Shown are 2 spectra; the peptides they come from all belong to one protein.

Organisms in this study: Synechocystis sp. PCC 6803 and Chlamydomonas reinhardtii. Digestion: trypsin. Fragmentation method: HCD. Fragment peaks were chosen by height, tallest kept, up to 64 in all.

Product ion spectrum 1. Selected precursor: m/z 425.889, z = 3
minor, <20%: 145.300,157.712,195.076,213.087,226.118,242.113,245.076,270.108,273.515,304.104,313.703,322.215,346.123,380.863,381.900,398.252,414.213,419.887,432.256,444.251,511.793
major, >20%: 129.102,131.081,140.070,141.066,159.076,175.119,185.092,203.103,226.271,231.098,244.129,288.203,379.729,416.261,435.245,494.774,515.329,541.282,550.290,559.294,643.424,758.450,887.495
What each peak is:
| m/z | ion |
|---|---|
| 515.329 | y4 |
| 494.774 | y8^2 |
| 416.261 | y3 |
| 758.450 | y6 |
| 435.245 | y7-18^2 |
| 550.290 | y9-18^2 |
| 131.081 | a2 |
| 203.103 | internal-TE-28 |
| 643.424 | y5 |
| 159.076 | b2 |
| 141.066 | b2-18 |
| 175.119 | y1 |
| 887.495 | y7 |
| 231.098 | internal-TE |
| 559.294 | y9^2 |
| 379.729 | y6^2 |
| 288.203 | y2 |
| 244.129 | internal-DK |
| 322.215 | y5^2 |
| 313.703 | y5-17^2 |
| 213.087 | internal-TE-18 |
| 270.108 | b3-18 |
| 444.251 | y7^2 |
| 419.887 | precursor-18^3 |
| 346.123 | internal-TED |
| 398.252 | y3-18 |
| 245.076 | internal-ED |
Best candidate: GTETEDKVQLR (confident, 99%)

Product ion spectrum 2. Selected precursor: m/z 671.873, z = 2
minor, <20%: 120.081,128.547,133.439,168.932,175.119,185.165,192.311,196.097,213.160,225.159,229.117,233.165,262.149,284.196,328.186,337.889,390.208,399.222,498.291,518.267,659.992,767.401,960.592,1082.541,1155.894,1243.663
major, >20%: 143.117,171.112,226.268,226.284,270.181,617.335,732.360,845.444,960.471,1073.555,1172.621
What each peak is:
| m/z | ion |
|---|---|
| 960.471 | y9 |
| 171.112 | b2 |
| 1073.555 | y10 |
| 732.360 | y7 |
| 845.444 | y8 |
| 270.181 | b3 |
| 617.335 | y6 |
| 143.117 | a2 |
| 1172.621 | y11 |
| 390.208 | y4 |
| 518.267 | y5 |
| 185.165 | internal-VL-28 |
| 328.186 | internal-VLD |
| 1243.663 | y12 |
| 399.222 | internal-AVLD |
| 213.160 | internal-VL |
| 175.119 | y1 |
| 262.149 | y2 |
| 229.117 | internal-LD |
| 284.196 | internal-AVL |
| 498.291 | b5 |
Best candidate: VAVLDIDVQGASR (fairly confident, 90%)

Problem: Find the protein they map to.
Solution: Guanylate kinase 1 (CHLRE_08g377350v5, A0A2K3DHS7, Chlamydomonas reinhardtii).

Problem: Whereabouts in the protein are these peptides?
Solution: VAVLDIDVQGASR (851-863), GTETEDKVQLR (894-904).

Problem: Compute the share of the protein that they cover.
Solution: 24 of 1090 residues covered (2%).